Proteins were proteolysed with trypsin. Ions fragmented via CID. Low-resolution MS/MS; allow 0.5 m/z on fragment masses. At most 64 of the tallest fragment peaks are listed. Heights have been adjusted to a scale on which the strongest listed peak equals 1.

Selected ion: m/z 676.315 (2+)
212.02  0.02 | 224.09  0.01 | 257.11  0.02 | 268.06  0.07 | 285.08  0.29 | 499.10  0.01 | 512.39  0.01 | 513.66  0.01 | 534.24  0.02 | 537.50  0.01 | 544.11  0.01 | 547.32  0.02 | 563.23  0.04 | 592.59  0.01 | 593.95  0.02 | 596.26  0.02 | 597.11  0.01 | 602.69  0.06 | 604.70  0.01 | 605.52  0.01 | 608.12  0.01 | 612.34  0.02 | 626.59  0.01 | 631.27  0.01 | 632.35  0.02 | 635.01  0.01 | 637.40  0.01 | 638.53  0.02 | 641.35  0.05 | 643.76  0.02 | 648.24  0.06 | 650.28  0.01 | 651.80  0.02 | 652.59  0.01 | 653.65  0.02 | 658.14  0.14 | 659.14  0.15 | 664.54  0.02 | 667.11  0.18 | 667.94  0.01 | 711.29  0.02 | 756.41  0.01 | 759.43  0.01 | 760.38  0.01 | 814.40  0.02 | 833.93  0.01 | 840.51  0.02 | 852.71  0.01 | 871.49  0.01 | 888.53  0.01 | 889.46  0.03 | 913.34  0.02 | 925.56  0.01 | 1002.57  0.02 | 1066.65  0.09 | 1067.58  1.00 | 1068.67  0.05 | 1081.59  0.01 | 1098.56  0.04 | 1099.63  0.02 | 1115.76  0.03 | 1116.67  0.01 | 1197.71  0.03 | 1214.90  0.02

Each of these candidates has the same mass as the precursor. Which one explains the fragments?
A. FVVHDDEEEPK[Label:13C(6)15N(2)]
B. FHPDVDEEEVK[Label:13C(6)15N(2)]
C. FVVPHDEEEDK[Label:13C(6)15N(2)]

Option: B; peptide: FHPDVDEEEVK[Label:13C(6)15N(2)].

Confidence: confident, 99%
Fragment ions: 641.35: y(5), 1067.58: y(9), 534.24: y(9)(2+), 602.69: y(10)(2+), 285.08: b(2), 711.29: b(6), 1098.56: b(9), 1197.71: b(10), 667.11: precursor-H2O(2+), 1068.67: y(9) isotope, 1099.63: b(9) isotope